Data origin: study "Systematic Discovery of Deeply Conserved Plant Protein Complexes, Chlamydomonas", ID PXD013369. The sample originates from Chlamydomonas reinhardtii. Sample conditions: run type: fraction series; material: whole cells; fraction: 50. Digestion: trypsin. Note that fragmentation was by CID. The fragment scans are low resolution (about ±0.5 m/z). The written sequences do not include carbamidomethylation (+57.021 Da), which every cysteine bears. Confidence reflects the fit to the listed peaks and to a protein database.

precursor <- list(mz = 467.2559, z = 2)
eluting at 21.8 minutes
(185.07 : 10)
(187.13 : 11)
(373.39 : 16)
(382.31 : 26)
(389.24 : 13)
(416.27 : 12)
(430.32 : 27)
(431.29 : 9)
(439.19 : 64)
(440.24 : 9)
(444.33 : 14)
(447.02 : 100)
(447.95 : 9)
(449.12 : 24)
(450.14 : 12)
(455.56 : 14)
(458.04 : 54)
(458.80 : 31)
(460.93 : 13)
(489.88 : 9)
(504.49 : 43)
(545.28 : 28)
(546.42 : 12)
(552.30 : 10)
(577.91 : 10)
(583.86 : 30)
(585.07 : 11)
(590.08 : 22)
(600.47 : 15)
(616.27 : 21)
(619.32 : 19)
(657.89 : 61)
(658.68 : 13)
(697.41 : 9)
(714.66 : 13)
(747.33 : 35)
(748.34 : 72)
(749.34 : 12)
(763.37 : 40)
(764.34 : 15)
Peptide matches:
1. VAFATEKPA (very high, 99%)
Elemental formula: C43H68N10O13
Calculated mass: 932.4967 Da
Mass error: +0.6 ppm
Intensity explained: 30%
Cleavages seen: 6 of 8
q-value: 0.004
Protein's organism: Chlamydomonas reinhardtii
Precursor neutral mass: 932.497 Da
Termini: one end was not made by the enzyme
Explained peaks: 187.13 y2, 444.33 y4, 545.28 y5, 616.27 y6, 763.37 y7, 382.31 y7++, 389.24 b4, 619.32 b6, 747.33 b7, 458.04 prec-H2O++, 546.42 y5 M+1, 764.34 y7 M+1